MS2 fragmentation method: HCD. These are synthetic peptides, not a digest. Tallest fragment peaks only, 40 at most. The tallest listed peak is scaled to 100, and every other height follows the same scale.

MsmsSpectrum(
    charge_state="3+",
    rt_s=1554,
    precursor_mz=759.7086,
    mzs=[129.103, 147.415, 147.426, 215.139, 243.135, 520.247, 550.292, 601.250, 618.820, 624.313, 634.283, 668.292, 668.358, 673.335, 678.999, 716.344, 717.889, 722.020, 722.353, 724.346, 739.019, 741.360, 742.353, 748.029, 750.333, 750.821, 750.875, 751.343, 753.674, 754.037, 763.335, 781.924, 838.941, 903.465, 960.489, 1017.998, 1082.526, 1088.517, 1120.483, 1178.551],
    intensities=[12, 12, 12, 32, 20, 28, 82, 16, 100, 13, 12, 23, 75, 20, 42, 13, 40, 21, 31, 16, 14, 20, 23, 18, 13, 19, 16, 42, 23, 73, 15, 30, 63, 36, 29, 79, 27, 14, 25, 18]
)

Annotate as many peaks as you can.
550.292: y9^2+ | 618.820: y10^2+ | 668.358: y11^2+ | 717.889: y12^2+ | 781.924: y13^2+ | 838.941: y14^2+ | 903.465: y15^2+ | 960.489: y16^2+ | 1017.998: y17^2+ | 678.999: y17^3+ | 1082.526: y18^2+ | 722.020: y18^3+ | 243.135: b2 | 601.250: b5 | 1178.551: b10 | 722.353: b13-H2O^2+ | 215.139: a2 | 754.037: parent-NH3^3+

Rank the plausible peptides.
LEDNENQVVHPSVRGNQWR (prob. 99%)